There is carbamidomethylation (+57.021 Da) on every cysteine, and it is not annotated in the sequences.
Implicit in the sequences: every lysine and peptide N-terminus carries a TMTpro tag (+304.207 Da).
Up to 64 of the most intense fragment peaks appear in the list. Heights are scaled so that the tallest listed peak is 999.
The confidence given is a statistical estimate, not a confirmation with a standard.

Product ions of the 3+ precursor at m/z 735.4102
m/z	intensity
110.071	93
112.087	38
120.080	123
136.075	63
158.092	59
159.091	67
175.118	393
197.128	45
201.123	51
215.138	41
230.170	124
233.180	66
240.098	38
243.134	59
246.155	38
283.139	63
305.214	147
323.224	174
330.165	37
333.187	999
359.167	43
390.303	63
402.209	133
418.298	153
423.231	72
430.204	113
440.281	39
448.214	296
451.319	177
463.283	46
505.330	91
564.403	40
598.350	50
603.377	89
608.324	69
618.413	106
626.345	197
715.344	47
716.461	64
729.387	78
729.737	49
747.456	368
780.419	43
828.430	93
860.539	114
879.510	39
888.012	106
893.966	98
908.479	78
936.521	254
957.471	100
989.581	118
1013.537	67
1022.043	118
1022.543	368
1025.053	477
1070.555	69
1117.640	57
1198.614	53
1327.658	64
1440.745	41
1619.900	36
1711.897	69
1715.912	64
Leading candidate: LSLEIEQLELQRDSAR
Match probability: 99%
Source protein: C4b-binding protein alpha chain (C4BPA, P04003)
Position in protein: 574-589
Taxon: Homo sapiens
Precursor neutral mass: 2203.209 Da
Residues whose order the peaks leave open: L8-E9, L10-R12
Peak labels:
  112.087 imm R-NH3
  158.092 y(1)-NH3
  175.118 y(1)
  201.123 int SL
  215.138 int LE-CO
  243.134 int LE
  246.155 y(2)
  305.214 cleaved tag
  330.165 int SLE
  333.187 y(3)
  359.167 int RDS
  390.303 a(1)
  418.298 b(1)
  423.231 y(7)++
  430.204 y(4)-H2O
  448.214 y(4)
  505.330 b(2)
  608.324 y(10)++
  618.413 b(3)
  715.344 y(6)-NH3
  729.387 y(12)++
  729.737 precursor-NH3+++
  747.456 b(4)
  828.430 y(7)-NH3
  860.539 b(5)
  893.966 y(15)++
  936.521 b(13)++
  957.471 y(8)-NH3
  989.581 b(6)
  1070.555 y(9)-NH3
  1117.640 b(7)
  1198.614 y(10)-NH3
  1327.658 y(11)-NH3
  1440.745 y(12)-NH3

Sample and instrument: Sampled organism(s): Homo sapiens. Proteolytic enzyme: trypsin. Mass spectrometer: Orbitrap Exploris 480. Fragmentation method: HCD.